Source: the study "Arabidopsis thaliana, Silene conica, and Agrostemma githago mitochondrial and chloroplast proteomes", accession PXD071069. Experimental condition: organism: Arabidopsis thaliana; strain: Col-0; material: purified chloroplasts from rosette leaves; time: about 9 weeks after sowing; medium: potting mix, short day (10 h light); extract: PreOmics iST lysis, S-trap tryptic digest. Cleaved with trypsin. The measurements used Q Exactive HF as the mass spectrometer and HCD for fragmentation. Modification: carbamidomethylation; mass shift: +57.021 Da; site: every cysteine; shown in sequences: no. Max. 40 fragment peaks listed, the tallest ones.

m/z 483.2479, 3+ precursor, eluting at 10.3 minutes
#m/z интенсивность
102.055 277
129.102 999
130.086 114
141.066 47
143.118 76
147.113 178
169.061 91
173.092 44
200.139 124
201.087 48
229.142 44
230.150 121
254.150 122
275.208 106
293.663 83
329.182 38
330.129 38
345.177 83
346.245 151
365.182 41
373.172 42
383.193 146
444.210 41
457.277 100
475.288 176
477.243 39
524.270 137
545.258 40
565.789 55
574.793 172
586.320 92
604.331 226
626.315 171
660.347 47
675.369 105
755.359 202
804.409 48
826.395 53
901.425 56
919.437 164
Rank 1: EGITKDEAEEAKK - very strong, 99%
Mods: none; Mass error: +1.2 ppm; Explained intensity: 92%; Bond coverage: 10 of 12; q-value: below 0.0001; Measured neutral mass: 1446.722 Da
Fragment ions: 147.113 (y(1)), 275.208 (y(2)), 346.245 (y(3)), 475.288 (y(4)), 604.331 (y(5)), 675.369 (y(6)), 804.409 (y(7)), 919.437 (y(8)), 524.270 (y(9) 2+), 574.793 (y(10) 2+), 129.102 (y(1)-H2O), 130.086 (y(1)-NH3), 457.277 (y(4)-H2O), 229.142 (y(4)-H2O 2+), 586.320 (y(5)-H2O), 293.663 (y(5)-H2O 2+), 329.182 (y(6)-H2O 2+), 901.425 (y(8)-H2O), 565.789 (y(10)-H2O 2+), 169.061 (b(2)-H2O), 383.193 (b(4)-H2O), 626.315 (b(6)-H2O), 755.359 (b(7)-H2O), 826.395 (b(8)-H2O), 102.055 (a(1)), 477.243 (parent-H2O 3+), 173.092 (EA-CO internal), 200.139 (AK internal), 201.087 (EA internal), 230.150 (TK internal), 330.129 (EAE internal), 345.177 (TKD internal), 373.172 (KDE internal), 444.210 (KDEA internal)